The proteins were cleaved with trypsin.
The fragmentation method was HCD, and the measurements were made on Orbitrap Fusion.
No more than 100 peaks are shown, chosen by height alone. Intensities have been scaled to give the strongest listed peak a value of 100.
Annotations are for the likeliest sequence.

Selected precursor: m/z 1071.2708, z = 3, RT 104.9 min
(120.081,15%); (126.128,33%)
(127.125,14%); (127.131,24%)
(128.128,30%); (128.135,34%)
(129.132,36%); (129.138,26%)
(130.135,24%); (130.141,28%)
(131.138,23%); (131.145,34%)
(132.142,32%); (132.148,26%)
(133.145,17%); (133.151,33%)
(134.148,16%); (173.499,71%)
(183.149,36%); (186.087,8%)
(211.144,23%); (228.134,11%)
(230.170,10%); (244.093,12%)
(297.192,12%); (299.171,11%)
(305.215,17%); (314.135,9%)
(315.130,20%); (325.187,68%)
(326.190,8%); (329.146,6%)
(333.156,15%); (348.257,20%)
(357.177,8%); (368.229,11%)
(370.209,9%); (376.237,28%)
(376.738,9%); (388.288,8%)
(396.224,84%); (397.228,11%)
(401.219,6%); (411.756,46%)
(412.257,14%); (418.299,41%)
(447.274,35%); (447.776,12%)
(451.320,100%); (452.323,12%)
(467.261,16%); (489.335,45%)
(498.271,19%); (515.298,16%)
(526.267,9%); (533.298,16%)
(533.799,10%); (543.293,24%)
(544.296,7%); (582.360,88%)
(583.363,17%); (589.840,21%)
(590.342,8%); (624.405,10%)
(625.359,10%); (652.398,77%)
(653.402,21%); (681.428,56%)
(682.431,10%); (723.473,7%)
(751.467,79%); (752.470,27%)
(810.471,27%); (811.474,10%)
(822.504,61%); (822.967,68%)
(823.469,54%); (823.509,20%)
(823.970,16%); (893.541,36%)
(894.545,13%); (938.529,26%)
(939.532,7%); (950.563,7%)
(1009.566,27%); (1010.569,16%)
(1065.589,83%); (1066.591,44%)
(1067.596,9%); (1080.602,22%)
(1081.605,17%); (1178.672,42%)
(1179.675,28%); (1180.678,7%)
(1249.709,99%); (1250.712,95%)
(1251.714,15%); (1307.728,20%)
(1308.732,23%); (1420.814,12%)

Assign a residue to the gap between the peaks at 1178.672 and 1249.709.
Delta = 71.037; match: alanine (A) (residue mass 71.037).

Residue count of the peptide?
26 residues in total.

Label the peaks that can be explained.
120.081 imm(F) | 126.128 reporter ion | 127.125 reporter ion | 127.131 reporter ion | 128.128 reporter ion | 128.135 reporter ion | 129.132 reporter ion | 129.138 reporter ion | 130.135 reporter ion | 130.141 reporter ion | 131.138 reporter ion | 131.145 reporter ion | 132.142 reporter ion | 132.148 reporter ion | 133.145 reporter ion | 133.151 reporter ion | 134.148 reporter ion | 183.149 internal-PI-CO | 186.087 internal-NA | 211.144 internal-PI | 228.134 internal-IN | 244.093 internal-AGD | 299.171 internal-INA | 305.215 whole tag | 315.130 internal-AAGD | 325.187 internal-PIN | 326.190 internal-PIN 13C | 329.146 internal-AQE | 333.156 internal-NAF | 357.177 internal-QEV | 396.224 internal-APIN | 397.228 internal-APIN 13C | 418.299 b1 | 451.320 y1 | 452.323 y1 13C | 489.335 b2 | 543.293 internal-PINAF | 544.296 internal-PINAF 13C | 582.360 y2 | 583.363 y2 13C | 624.405 a3 | 652.398 b3 | 653.402 b3 13C | 681.428 y3 | 682.431 y3 13C | 723.473 a4 | 751.467 b4 | 752.470 b4 13C | 810.471 y4 | 811.474 y4 13C | 822.504 b5 | 823.509 b5 13C | 893.541 b6 | 894.545 b6 13C | 938.529 y5 | 939.532 y5 13C | 950.563 b7 | 1009.566 y6 | 1010.569 y6 13C | 1065.589 b8 | 1066.591 b8 13C | 1067.596 b8 13C2 | 1080.602 y7 | 1081.605 y7 13C | 1178.672 b9 | 1179.675 b9 13C | 1180.678 b9 13C2 | 1249.709 b10 | 1250.712 b10 13C | 1251.714 b10 13C2 | 1307.728 y10 | 1308.732 y10 13C | 1420.814 y11

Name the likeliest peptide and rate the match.
(tmtpro)-LAYVAAGDLAPINAFIGGLAAQEVMK(tmtpro)
ID confidence: almost certain
Other candidates: -